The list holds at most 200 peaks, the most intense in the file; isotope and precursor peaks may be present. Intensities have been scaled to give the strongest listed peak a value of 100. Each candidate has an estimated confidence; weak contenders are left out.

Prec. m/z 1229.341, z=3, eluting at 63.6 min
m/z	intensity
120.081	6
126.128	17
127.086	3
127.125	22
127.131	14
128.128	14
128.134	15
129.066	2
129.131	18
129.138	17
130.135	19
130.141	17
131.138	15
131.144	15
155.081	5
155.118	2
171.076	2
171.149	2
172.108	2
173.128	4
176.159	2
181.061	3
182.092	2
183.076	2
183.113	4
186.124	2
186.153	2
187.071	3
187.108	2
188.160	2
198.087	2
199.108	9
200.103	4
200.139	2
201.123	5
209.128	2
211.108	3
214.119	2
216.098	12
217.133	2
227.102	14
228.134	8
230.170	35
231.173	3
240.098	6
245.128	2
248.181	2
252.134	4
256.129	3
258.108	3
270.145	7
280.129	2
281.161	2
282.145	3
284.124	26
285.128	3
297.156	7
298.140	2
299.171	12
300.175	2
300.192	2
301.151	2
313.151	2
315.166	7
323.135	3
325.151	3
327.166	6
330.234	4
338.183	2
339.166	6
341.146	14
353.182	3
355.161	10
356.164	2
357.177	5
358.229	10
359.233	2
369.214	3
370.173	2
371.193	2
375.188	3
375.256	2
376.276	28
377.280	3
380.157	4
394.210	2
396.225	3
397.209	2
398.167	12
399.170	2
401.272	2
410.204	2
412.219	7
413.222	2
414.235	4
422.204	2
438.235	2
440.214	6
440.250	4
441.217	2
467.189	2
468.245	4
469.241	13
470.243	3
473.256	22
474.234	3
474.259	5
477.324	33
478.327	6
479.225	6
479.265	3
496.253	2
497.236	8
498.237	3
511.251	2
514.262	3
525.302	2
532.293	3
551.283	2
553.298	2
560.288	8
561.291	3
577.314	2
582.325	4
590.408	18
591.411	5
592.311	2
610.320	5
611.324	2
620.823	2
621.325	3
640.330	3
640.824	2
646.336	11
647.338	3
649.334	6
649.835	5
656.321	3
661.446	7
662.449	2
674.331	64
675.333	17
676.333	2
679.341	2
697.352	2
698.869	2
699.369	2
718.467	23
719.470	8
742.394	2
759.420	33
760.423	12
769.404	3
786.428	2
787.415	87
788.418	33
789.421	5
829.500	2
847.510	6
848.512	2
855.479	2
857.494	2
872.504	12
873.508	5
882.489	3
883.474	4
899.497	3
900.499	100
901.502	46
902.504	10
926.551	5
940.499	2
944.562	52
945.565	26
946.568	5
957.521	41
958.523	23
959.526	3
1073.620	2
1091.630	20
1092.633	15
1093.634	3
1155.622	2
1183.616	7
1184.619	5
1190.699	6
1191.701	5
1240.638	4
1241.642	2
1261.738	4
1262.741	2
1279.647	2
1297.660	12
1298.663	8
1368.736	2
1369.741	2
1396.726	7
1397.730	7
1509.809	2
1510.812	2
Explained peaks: 376.276 = y1 +K(+229.16), 477.324 = y2 +T, 590.408 = y3 +L, 661.446 = y4 +A, 718.467 = y5 +G, 847.510 = y6 +E, 944.562 = y7 +P, 1091.630 = y8 +F, 1190.699 = y9 +V, 1261.738 = y10 +A, 358.229 = b1 +(+229.16)-Q, 473.256 = b2 +D, 560.288 = b3 +S, 674.331 = b4 +N, 787.415 = b5 +L, 900.499 = b6 +I, 957.521 = b7 +G, 1183.616 = b9 +PE, 1240.638 = b10 +G, 1297.660 = b11 +G, 1396.726 = b12 +V, 1509.809 = b13 +L, 829.500 = y6-H2O, 926.551 = y7-H2O, 1073.620 = y8-H2O, 656.321 = b4-H2O, 769.404 = b5-H2O, 882.489 = b6-H2O, 883.474 = b6-NH3, 940.499 = b7-NH3, 1279.647 = b11-H2O, 330.234 = a1, 532.293 = a3, 646.336 = a4, 759.420 = a5, 872.504 = a6, 1155.622 = a9, 1368.736 = a12, 127.086 = internal-GP-CO, 129.066 = internal-GA, 155.081 = internal-GP, 172.108 = internal-QA-CO, 173.128 = internal-LS-CO, 183.113 = internal-LS-H2O, 187.071 = internal-EG, 187.108 = internal-VS, 198.087 = internal-SQ-H2O, 199.108 = internal-PE-CO, 200.103 = internal-QA, 200.139 = internal-NL-CO, 201.123 = internal-LS, 214.119 = internal-GGV, 216.098 = internal-SQ, 217.133 = internal-FP-CO, 227.102 = internal-PE, 228.134 = internal-NL, 240.098 = internal-EGA-H2O, 245.128 = internal-FP, 258.108 = internal-EGA, 284.124 = internal-GPE, 297.156 = internal-SNL-H2O, 299.171 = internal-VQA, 300.192 = internal-VLS, 315.166 = internal-SNL, 341.146 = internal-GPEG, 355.161 = internal-PEGA, 371.193 = internal-EGAL, 375.188 = internal-SSTV, 397.209 = internal-IGPE, 414.235 = internal-VVSQ, 440.214 = internal-PEGGV, 468.245 = internal-PEGAL, 553.298 = internal-PEGGVL, 120.081 = F immonium, 230.170 = cleaved tag, 126.128 = reporter, 127.125 = reporter, 127.131 = reporter, 128.128 = reporter, 128.134 = reporter, 129.131 = reporter, 129.138 = reporter, 130.135 = reporter, 130.141 = reporter, 131.138 = reporter, 131.144 = reporter, 231.173 = cleaved tag M+1, 285.128 = internal-GPE M+1, 300.175 = internal-VQA M+1, 356.164 = internal-PEGA M+1, 359.233 = b1 M+1, 377.280 = y1 M+1, 441.217 = internal-PEGGV M+1, 474.259 = b2 M+1, 478.327 = y2 M+1, 561.291 = b3 M+1, 591.411 = y3 M+1, 647.338 = a4 M+1, 662.449 = y4 M+1, 675.333 = b4 M+1, 676.333 = b4 M+2, 719.470 = y5 M+1, 760.423 = a5 M+1, 788.418 = b5 M+1, 789.421 = b5 M+2, 848.512 = y6 M+1, 873.508 = a6 M+1, 901.502 = b6 M+1, 902.504 = b6 M+2, 945.565 = y7 M+1, 946.568 = y7 M+2, 958.523 = b7 M+1, 959.526 = b7 M+2, 1092.633 = y8 M+1, 1093.634 = y8 M+2, 1184.619 = b9 M+1, 1191.701 = y9 M+1, 1241.642 = b10 M+1, 1262.741 = y10 M+1, 1298.663 = b11 M+1, 1369.741 = a12 M+1, 1397.730 = b12 M+1, 1510.812 = b13 M+1
Proposed sequence: (+229.16)-QDSNLIGPEGGVLSSTVVSQVQAVFPEGALTK(+229.16)
ID confidence: very strong
Alternatives: none close
Modifications: a TMT 6/10/11-plex tag on the N-terminus and a TMT 6/10/11-plex tag on K32; Formula: C157[13C]8H271N39[15N]2O53; Monoisotopic mass: 3684.9980 Da; Backbone bonds with an ion: 22 of 31; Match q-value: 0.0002; Observed mass: 3685.001 Da; Order not shown by the fragments: P8-E9, S14-Q22

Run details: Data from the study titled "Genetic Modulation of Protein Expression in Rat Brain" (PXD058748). Sample from Rattus norvegicus. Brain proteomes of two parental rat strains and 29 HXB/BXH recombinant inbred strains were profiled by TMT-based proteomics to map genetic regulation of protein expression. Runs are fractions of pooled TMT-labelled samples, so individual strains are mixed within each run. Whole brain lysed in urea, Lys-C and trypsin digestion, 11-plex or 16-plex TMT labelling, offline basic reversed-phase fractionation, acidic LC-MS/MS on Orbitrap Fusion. Peptides were generated by digestion with trypsin. Mass spectrometer Orbitrap Fusion, fragmentation HCD.